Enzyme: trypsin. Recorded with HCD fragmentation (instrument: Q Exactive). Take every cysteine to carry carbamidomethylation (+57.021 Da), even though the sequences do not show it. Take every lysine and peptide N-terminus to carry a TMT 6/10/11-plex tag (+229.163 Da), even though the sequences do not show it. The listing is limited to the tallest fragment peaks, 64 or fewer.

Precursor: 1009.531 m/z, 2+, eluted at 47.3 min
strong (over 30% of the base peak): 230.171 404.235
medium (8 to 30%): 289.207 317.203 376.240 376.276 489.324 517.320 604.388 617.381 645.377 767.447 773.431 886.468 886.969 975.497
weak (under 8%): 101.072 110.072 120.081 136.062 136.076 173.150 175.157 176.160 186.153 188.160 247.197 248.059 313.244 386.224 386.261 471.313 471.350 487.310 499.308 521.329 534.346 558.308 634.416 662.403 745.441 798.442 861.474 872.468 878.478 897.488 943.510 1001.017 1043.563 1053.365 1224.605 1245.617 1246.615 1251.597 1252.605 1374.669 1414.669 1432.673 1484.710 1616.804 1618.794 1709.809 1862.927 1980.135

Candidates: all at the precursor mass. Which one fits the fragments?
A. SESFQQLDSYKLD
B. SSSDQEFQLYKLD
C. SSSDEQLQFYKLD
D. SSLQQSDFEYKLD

SSLQQSDFEYKLD (D).

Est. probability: 0.99
What each peak is:
| m/z | ion |
|---|---|
| 101.07 | imm Q |
| 120.08 | imm F |
| 136.08 | imm Y |
| 230.17 | cleaved tag |
| 289.21 | a1 |
| 317.20 | b1 |
| 376.24 | a2 |
| 386.22 | b2-H2O |
| 404.24 | b2 |
| 471.35 | KL internal |
| 489.32 | a3 |
| 499.31 | b3-H2O |
| 517.32 | b3 |
| 521.33 | YK internal |
| 604.39 | y3 |
| 617.38 | a4 |
| 634.42 | YKL internal |
| 645.38 | b4 |
| 745.44 | a5 |
| 767.45 | y4 |
| 773.43 | b5 |
| 878.48 | y5-H2O |
| 886.47 | b11^2 |
| 886.97 | b11^2 M+1 |
| 975.50 | b7 |
| 1001.02 | precursor-NH3^2 |
| 1043.56 | y6 |
| 1245.62 | y8 |
| 1251.60 | b9 |
| 1252.61 | b9 M+1 |
| 1414.67 | b10 |
| 1484.71 | y10-NH3 |